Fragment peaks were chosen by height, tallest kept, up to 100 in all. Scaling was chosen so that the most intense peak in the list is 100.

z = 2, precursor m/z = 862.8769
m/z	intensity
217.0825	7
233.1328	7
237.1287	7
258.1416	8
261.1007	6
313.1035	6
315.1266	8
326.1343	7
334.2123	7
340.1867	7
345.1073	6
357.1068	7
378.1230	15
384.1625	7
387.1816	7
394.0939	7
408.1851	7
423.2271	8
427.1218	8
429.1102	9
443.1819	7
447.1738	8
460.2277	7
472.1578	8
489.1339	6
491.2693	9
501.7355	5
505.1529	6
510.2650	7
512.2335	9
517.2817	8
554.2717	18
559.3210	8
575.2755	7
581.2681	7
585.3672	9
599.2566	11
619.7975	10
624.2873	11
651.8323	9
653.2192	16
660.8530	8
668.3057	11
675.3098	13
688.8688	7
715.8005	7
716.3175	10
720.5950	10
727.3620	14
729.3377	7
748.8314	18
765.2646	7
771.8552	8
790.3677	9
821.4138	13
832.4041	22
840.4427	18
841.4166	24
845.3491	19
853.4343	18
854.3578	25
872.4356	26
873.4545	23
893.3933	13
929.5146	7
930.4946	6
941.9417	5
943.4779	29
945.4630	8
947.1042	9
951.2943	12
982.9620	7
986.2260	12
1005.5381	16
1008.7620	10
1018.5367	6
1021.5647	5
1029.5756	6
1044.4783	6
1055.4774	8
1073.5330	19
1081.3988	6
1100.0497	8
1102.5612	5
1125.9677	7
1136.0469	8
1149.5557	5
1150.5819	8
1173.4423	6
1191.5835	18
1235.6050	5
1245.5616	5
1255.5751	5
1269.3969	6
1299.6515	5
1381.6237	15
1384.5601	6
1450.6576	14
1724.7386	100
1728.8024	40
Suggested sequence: EMDNYEAPFHC(cam)LAK, 0.90
Mods: carbamidomethylation on C11 | Elemental formula: C75H109N19O24S2 | Calculated monoisotopic mass: 1723.7334 Da | Precursor error: +3.4 ppm | Share of listed intensity explained: 22% | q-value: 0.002 | Source protein: Intraflagellar transport protein 27 homolog (Ift27, Q9D0P8) | Position in protein: 156-169 | Protein's organism: Mus musculus | Observed mass: 1723.739 Da
What each peak is: {"491.2693": "y4+", "872.4356": "y7+ +PFH", "943.4779": "y8+ +A", "1235.6050": "y10+ +YE", "675.3098": "y11++ +N", "653.2192": "b5+", "1055.4774": "y9-NH3+", "472.1578": "b4-H2O+", "854.3578": "parent-NH3++", "1724.7386": "parent+"}

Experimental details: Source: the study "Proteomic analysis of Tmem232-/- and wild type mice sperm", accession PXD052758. Sample: Mus musculus. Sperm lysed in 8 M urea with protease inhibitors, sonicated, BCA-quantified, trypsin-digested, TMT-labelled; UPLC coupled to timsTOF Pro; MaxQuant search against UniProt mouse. Digestion protease: trypsin. Run on timsTOF Pro. Fragment peaks have been charge-reduced to 1+ wherever their charge could be determined.